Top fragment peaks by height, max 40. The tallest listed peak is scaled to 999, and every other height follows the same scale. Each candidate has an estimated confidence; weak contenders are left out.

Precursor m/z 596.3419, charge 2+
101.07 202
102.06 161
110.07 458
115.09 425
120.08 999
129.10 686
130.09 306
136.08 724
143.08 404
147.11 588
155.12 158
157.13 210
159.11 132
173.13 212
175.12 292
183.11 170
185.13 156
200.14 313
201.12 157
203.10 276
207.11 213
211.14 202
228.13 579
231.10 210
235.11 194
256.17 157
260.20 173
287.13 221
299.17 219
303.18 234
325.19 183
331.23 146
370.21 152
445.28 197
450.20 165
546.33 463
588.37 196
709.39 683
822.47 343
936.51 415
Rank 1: AALNLYTNALK (confidence 0.99)
Chemical formula: C54H90N14O16 | Calculated mass: 1190.6659 Da | Mass error: +2.8 ppm | Intensity explained: 62% | Bond coverage: 9 of 10 | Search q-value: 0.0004 | Protein match: N-terminal amino-acid N(alpha)-acetyltransferase NatA (vnc, Q9VT75) | Residues: 119-129
Marked peaks:
101.07 202 unknown
102.06 161 unknown
110.07 458 unknown
115.09 425 a2
120.08 999 unknown
129.10 686 y1-H2O
130.09 306 y1-NH3
136.08 724 immonium Y
143.08 404 b2
147.11 588 y1
155.12 158 unknown
157.13 210 int. AL-CO
159.11 132 unknown
173.13 212 unknown
175.12 292 unknown
183.11 170 unknown
185.13 156 int. AL
200.14 313 int. LN-CO
201.12 157 unknown
203.10 276 unknown
207.11 213 unknown
211.14 202 unknown
228.13 579 int. LN
231.10 210 unknown
235.11 194 unknown
256.17 157 b3
260.20 173 y2
287.13 221 int. TNA
299.17 219 int. ALN
303.18 234 unknown
325.19 183 unknown
331.23 146 y3
370.21 152 b4
445.28 197 y4
450.20 165 int. YTNA
546.33 463 y5
588.37 196 unknown
709.39 683 y6
822.47 343 y7
936.51 415 y8

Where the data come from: Sample origin: Drosophila melanogaster. The sample: strain: w1118; material: ovary; genotype: wild type (control); time: 3-5 days old; treatment: Nxf3 immunoprecipitation; extract: anti-Nxf3 immunoprecipitate, on-bead trypsin digest. Proteins were digested with trypsin. Tandem mass spectra were obtained on Q Exactive HF by means of HCD fragmentation.